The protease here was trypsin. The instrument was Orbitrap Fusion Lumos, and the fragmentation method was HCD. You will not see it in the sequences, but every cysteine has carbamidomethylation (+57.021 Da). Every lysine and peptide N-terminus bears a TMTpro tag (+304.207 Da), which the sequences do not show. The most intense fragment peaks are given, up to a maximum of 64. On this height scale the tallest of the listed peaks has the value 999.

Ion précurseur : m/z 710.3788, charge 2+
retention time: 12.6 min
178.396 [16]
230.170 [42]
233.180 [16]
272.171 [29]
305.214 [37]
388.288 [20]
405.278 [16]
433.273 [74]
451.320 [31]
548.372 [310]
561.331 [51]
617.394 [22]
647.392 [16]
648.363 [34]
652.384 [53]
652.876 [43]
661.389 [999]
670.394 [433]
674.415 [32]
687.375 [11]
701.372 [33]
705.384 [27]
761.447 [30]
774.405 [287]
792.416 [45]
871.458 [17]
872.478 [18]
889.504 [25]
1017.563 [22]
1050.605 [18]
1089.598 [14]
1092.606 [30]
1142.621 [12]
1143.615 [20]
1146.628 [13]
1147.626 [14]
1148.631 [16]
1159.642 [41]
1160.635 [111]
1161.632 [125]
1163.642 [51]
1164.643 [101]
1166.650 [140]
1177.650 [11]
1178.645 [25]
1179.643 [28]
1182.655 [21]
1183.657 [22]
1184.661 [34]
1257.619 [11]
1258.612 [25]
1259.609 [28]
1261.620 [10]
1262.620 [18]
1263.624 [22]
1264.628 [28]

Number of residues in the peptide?
A total of 7 residues.

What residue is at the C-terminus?
Residue: lysine (K).

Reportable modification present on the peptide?
Yes: phosphorylation on S5.

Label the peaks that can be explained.
451.320 (y1); 548.372 (y2); 433.273 (b1); 561.331 (b2); 648.363 (b3); 705.384 (b4); 617.394 (y3-98); 674.415 (y4-98); 761.447 (y5-98); 889.504 (y6-98); 687.375 (b4-18); 774.405 (b5-98); 871.458 (b6-98); 405.278 (a1); 661.389 (parent-98(2+)); 701.372 (parent-18(2+)); 305.214 (whole tag)

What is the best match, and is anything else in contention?
QQSGS[+79.9663]PK - firm, 99%

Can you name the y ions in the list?
y1 and y2.

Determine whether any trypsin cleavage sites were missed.
None.

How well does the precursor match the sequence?
The expected m/z is 710.3781, making the error +1.0 ppm.